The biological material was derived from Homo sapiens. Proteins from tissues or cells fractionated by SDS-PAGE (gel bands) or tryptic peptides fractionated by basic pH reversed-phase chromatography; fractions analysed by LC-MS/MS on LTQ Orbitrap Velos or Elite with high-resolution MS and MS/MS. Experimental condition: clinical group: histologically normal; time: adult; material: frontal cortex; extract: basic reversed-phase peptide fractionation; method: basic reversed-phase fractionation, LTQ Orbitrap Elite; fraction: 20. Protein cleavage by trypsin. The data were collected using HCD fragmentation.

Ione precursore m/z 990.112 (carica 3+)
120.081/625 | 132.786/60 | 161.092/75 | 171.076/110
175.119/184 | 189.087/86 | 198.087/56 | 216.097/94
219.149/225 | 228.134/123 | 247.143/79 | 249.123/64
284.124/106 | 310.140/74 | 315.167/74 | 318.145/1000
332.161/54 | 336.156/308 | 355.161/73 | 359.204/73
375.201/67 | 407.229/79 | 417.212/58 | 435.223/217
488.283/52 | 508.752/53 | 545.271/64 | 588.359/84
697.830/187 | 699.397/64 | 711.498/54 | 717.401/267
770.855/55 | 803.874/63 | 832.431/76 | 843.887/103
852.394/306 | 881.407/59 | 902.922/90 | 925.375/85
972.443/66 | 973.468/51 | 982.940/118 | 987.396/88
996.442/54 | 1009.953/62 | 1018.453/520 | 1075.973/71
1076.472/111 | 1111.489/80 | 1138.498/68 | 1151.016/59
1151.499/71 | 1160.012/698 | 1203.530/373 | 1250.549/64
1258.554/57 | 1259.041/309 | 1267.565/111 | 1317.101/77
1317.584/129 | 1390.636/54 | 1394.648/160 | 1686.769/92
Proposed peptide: STFVQSPADAC(+57.02)TPPDTSSASEDEGSLRR
Match probability: 99%
Modifications: carbamidomethylation on C11
Molecular formula: C120H190N36O50S
Calculated mass: 2967.3152 Da
Explained intensity: 89%
From protein: Disco-interacting protein 2 homolog B (DIP2B, Q9P265)
Residues: 129-156
Organism: Homo sapiens
Order taken from the database: S1-T2, P14-D15, T16-E21, G24-R27
Explained peaks:
120.08 Imm-F
161.09 a2
171.08 b2-H2O
175.12 y1
189.09 b2
198.09 internal QS-H2O
216.10 internal QS
219.15 internal FV-CO
228.13 internal VQ
247.14 internal FV
249.12 internal TF
284.12 internal PAD
310.14 internal PPD
315.17 internal VQS
318.15 b3-H2O
336.16 b3
355.16 internal PADA
359.20 y6 2+
375.20 internal FVQ
407.23 a4
417.21 b4-H2O
435.22 b4
545.27 b5-H2O
588.36 y5
697.83 y13 2+
699.40 y6-H2O
717.40 y6
803.87 y15 2+
832.43 y7
843.89 y16-NH3 2+
852.39 y16 2+
902.92 y17 2+
982.94 y18 2+
1009.95 y19-NH3 2+
1018.45 y19 2+
1075.97 y20 2+
1076.47 y20 2+ iso1
1111.49 y21 2+
1151.02 y22-H2O 2+
1151.50 y22-NH3 2+
1160.01 y22 2+
1203.53 y23 2+
1258.55 y24-H2O 2+
1259.04 y24-NH3 2+
1267.57 y24 2+
1317.10 y25 2+
1390.64 y26 2+
1394.65 y13
1686.77 y16-NH3